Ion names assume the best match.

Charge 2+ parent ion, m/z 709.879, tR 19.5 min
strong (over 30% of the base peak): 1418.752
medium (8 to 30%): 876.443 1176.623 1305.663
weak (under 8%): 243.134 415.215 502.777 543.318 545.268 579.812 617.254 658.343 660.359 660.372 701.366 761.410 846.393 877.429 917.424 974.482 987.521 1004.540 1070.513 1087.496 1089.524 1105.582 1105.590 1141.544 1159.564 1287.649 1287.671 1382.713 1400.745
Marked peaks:
m/z 660.372: y6
m/z 761.410: y7
m/z 876.443: y8
m/z 1004.540: y9
m/z 502.777: y9++
m/z 1105.582: y10
m/z 1176.623: y11
m/z 1305.663: y12
m/z 243.134: b2
m/z 415.215: b4
m/z 543.318: b5
m/z 658.343: b6
m/z 974.482: b9
m/z 1159.564: b11
m/z 987.521: y9-NH3
m/z 579.812: y11-H2O++
m/z 1287.649: y12-H2O
m/z 1070.513: b10-H2O
m/z 1141.544: b11-H2O
m/z 701.366: precursor-NH3++
m/z 1418.752: precursor
ID: IEATKDTTNNALK
Confidence: near certain
Competing matches: nothing close
Formula: C59H103N17O23
Cleavages seen: 9 of 12
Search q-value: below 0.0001
Neutral mass: 1417.743 Da

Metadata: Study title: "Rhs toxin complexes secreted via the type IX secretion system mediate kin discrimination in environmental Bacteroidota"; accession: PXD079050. Organism of origin: Chryseobacterium nematophagum. The sample: material: culture supernatant (secreted proteins); genotype: wild type; time: overnight culture; extract: TCA precipitation. Cleavage enzyme: trypsin. Instrument of acquisition: timsTOF HT.